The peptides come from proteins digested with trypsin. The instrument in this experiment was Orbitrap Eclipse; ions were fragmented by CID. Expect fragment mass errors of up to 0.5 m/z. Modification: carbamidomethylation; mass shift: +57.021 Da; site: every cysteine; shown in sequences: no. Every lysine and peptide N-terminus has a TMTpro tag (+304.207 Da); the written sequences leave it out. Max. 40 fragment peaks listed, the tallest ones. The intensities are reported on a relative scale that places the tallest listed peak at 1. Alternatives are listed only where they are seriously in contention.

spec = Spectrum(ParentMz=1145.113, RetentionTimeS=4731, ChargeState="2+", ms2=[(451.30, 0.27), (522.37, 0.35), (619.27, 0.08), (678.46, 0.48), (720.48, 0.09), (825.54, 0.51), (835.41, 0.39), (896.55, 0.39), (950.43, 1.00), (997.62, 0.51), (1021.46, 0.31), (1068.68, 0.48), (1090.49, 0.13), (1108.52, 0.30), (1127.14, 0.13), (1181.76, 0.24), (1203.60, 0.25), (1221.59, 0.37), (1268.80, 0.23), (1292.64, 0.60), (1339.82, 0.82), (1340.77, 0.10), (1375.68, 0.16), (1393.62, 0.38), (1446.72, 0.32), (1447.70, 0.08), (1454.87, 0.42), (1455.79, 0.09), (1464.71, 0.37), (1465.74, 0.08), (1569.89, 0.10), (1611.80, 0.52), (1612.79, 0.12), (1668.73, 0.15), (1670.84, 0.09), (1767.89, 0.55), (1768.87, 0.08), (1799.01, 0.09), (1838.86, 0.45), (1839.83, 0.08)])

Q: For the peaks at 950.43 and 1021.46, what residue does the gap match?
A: Measured gap 71.03 versus residue mass 71.04: a match to alanine (A).

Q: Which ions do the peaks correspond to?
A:
451.30: y1
522.37: y2
619.27: b3
678.46: y4
720.48: b4
825.54: y5
835.41: b5
896.55: y6
950.43: b6
997.62: y7
1021.46: b7
1068.68: y8
1090.49: b8-H2O
1108.52: b8
1181.76: y9
1203.60: b9-H2O
1221.59: b9
1268.80: y10
1292.64: b10
1339.82: y11
1340.77: y11 iso1
1375.68: b11-H2O
1393.62: b11
1446.72: b12-H2O
1454.87: y12
1455.79: y12 iso1
1464.71: b12
1465.74: b12 iso1
1569.89: y13
1611.80: b13
1612.79: b13 iso1
1668.73: b14
1670.84: y14
1767.89: b15
1768.87: b15 iso1
1799.01: y15
1838.86: b16
1839.83: b16 iso1

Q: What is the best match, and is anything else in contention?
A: GEQTDDASLATAFGVAK - 0.99